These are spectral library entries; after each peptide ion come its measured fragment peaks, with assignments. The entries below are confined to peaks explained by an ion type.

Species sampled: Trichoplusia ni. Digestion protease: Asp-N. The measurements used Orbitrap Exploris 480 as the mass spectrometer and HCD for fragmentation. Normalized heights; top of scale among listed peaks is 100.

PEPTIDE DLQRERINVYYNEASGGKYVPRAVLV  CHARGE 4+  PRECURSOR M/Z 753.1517
136.076 : 32 immonium Y
186.124 : 21 GK internal
201.124 : 11 a2
231.171 : 10 y2
243.146 : 8 GGK internal
562.815 : 9 b9²⁺
623.372 : 7 y12²⁺
644.346 : 18 b10²⁺
654.431 : 89 y6
658.889 : 9 y13²⁺
659.395 : 10 y13²⁺ M+1
725.878 : 20 b11²⁺
726.378 : 24 b11²⁺ M+1
748.903 : 24 precursor-NH3⁴⁺
749.153 : 21 precursor-NH3⁴⁺ M+1
782.898 : 37 b12²⁺
786.066 : 9 b20³⁺
786.397 : 19 b20³⁺ M+1
847.419 : 54 b13²⁺
882.936 : 23 b14²⁺
883.441 : 34 b14²⁺ M+1
916.563 : 100 y8
926.454 : 23 b15²⁺
926.955 : 33 b15²⁺ M+1
927.153 : 12 b24³⁺
954.965 : 24 b16²⁺
955.466 : 37 b16²⁺ M+1
964.841 : 10 b25³⁺
983.477 : 55 b17²⁺
1047.523 : 14 b18²⁺
1101.686 : 10 y10
1158.695 : 14 y11
1245.736 : 12 y12
1246.736 : 12 y12 M+1
ID confidence: 99%